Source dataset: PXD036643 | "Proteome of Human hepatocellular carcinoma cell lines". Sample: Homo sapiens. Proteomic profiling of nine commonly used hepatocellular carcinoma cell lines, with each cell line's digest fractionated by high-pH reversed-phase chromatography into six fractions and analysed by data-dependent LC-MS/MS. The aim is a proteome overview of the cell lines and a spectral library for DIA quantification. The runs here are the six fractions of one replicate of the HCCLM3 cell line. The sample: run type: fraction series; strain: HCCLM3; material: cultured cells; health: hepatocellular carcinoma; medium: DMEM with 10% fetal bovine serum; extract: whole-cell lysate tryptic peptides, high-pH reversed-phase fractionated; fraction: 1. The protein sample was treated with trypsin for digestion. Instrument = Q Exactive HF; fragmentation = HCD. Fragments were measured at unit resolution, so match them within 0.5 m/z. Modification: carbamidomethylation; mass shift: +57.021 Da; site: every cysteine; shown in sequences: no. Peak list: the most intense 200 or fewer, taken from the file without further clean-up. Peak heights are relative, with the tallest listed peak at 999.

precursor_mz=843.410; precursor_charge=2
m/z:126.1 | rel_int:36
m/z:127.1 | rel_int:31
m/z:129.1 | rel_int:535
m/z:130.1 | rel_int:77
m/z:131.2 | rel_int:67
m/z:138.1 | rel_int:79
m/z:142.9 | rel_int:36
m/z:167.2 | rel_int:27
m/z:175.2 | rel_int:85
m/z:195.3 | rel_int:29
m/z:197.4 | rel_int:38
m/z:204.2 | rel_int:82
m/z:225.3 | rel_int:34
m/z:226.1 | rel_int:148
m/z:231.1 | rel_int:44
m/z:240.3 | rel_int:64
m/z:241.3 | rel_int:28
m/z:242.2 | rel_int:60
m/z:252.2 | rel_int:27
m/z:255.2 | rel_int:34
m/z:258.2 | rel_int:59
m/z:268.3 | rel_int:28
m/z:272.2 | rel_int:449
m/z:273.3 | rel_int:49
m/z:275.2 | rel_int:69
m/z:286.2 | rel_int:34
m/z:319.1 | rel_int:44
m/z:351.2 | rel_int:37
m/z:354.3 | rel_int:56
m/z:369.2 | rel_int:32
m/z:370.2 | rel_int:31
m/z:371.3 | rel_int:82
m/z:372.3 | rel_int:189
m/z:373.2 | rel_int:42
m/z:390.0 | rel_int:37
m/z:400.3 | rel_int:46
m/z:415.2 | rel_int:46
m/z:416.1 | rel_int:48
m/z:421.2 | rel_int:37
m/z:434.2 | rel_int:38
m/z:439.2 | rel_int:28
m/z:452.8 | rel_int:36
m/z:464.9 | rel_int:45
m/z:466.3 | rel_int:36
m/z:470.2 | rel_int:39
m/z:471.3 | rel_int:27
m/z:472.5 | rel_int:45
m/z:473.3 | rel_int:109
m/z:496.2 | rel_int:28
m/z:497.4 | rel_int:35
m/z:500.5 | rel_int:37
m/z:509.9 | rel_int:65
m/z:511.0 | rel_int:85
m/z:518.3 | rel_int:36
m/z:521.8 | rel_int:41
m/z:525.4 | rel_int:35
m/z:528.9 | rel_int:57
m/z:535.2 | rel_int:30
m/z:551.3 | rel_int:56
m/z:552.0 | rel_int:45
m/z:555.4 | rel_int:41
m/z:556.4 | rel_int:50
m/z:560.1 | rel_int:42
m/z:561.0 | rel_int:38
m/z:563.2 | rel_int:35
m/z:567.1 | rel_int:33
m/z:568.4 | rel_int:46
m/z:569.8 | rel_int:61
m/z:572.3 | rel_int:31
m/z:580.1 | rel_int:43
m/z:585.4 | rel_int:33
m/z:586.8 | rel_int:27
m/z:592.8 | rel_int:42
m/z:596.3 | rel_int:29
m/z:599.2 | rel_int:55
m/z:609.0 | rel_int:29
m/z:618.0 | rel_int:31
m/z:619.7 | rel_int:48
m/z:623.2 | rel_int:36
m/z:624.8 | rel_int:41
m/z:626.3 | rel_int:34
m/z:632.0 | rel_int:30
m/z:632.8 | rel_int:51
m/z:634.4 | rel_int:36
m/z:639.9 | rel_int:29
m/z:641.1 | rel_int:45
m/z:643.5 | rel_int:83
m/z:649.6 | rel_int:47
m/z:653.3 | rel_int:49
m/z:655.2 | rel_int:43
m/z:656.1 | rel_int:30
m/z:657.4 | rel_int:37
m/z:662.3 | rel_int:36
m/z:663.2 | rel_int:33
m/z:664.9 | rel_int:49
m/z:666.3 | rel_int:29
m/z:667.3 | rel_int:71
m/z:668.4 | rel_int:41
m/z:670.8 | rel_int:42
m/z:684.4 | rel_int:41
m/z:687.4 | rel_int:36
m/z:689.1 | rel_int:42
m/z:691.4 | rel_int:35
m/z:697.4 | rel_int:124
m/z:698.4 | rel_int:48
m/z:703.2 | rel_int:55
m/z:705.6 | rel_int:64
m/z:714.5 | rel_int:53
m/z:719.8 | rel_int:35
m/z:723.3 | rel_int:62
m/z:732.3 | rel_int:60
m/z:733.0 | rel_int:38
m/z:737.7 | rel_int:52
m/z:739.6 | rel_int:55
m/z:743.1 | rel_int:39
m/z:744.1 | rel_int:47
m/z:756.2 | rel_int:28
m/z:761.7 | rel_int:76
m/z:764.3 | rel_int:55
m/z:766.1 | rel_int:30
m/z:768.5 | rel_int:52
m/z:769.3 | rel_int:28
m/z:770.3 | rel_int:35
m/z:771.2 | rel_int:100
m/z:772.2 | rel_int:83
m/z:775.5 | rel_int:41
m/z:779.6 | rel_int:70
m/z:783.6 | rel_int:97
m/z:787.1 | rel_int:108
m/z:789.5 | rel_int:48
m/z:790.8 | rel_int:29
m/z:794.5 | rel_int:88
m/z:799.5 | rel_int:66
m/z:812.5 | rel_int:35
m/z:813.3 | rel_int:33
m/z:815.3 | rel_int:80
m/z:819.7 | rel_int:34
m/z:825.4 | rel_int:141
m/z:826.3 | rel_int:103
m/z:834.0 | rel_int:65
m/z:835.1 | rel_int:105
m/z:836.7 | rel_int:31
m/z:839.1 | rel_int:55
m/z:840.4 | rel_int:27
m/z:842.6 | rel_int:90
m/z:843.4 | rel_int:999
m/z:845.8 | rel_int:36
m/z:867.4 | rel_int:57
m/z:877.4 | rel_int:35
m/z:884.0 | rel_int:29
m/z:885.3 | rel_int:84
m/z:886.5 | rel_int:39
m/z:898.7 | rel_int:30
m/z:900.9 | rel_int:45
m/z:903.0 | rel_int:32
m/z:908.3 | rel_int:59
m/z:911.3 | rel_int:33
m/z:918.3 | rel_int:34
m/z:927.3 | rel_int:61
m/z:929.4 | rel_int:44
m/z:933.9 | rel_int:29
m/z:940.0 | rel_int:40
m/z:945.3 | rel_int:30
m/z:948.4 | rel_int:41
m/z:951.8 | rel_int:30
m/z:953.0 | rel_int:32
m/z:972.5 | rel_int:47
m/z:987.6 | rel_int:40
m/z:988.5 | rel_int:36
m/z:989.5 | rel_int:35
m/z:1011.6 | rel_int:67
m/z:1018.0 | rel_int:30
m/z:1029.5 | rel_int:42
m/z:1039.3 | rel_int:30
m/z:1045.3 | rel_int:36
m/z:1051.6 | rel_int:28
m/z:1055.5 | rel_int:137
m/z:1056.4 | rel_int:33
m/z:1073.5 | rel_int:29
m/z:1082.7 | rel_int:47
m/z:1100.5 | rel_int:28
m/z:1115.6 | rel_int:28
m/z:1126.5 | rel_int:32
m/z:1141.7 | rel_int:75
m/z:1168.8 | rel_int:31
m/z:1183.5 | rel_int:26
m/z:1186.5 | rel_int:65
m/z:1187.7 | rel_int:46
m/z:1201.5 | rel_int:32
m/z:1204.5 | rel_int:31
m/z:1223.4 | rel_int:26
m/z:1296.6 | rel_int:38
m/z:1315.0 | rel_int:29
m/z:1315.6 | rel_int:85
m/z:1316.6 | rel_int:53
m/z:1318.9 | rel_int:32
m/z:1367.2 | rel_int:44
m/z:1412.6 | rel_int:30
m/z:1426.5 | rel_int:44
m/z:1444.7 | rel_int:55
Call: IKEEMNEDHSTPKK
Certainty: 0.99
PTMs: none; Molecular formula: C70H116N20O26S; Calculated mass: 1684.8090 Da; Matched intensity: 17%; Cleavages seen: 11 of 13; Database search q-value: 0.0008; Protein match: Serine/threonine-protein kinase TAO3 (TAOK3, Q9H2K8); Species: Homo sapiens
Fragment annotation: 129.1 [y1-H2O+], 372.3 [y3+], 1055.5 [y9+], 697.4 [y6+], 473.3 [y4+], 787.1 [y13++], 1315.6 [y11+], 371.3 [b3+], 275.2 [y2+], 1186.5 [y10+], 242.2 [b2+], 1444.7 [y12+], 1316.6 [y11+ iso1], 698.4 [y6+ iso1], 1187.7 [y10+ iso1], 373.2 [y3+ iso1], 1296.6 [b11-H2O+], 812.5 [y7+], 1056.4 [y9+ iso1], 1126.5 [b9+]